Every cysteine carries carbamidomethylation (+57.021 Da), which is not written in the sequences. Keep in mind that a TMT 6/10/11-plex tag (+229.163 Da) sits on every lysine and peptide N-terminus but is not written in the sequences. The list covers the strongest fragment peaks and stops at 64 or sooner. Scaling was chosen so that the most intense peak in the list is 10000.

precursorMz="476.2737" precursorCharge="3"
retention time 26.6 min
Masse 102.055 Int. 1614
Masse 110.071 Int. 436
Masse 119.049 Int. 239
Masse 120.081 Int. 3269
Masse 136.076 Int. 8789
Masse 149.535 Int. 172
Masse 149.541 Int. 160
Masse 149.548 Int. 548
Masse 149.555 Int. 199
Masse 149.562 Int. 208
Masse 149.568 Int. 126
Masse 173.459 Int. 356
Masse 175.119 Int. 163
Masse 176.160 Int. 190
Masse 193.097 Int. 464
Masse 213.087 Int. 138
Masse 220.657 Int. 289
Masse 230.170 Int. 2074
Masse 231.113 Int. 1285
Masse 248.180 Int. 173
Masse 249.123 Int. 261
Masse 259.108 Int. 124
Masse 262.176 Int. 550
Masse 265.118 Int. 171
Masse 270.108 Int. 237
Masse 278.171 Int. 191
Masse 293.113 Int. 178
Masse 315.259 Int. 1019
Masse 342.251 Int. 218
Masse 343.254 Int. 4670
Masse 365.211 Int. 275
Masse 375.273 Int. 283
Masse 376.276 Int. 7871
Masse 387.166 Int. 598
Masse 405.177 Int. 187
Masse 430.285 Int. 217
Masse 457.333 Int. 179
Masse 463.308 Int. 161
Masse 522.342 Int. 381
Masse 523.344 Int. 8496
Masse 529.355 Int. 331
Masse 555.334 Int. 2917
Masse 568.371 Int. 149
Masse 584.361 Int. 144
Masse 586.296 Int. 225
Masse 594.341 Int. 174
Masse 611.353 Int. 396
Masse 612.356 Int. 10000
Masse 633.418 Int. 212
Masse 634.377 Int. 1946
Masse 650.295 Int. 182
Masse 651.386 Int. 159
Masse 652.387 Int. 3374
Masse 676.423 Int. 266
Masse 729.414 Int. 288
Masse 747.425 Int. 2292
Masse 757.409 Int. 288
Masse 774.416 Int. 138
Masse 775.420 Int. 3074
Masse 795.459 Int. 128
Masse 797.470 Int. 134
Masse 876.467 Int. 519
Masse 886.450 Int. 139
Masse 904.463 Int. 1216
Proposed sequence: LPDGYEFK
Certainty: highly likely
Molecular formula: C62[13C]8H105N11[15N]2O18
Calculated mass: 1425.7910 Da
Error: +5.8 ppm
Matched intensity: 86%
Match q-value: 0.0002
Protein's organism: Homo sapiens
Stretches of unproven order: P2-D3
Identified fragments: imm. E at 102.055 | imm. F at 120.081 | imm. Y at 136.076 | int. PD at 213.087 | cleaved tag at 230.170 | y(2)++ at 262.176 | int. YE-CO at 265.118 | int. PDG at 270.108 | int. YE at 293.113 | a(1) at 315.259 | b(1) at 343.254 | y(1) at 376.276 | y(2) at 523.344 | b(3) at 555.334 | a(4) at 584.361 | b(4)-H2O at 594.341 | b(4) at 612.356 | y(3)-H2O at 634.377 | y(3) at 652.387 | a(5) at 747.425 | b(5)-H2O at 757.409 | b(5) at 775.420 | a(6) at 876.467 | b(6)-H2O at 886.450 | b(6) at 904.463

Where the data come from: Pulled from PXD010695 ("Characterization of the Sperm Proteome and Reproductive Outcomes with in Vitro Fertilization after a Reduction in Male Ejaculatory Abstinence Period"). The sample analysed here came from Homo sapiens. Conditions of this sample: material: sperm from semen; clinical group: normal. The protease used was trypsin. Which instrument and fragmentation? Orbitrap Fusion and HCD.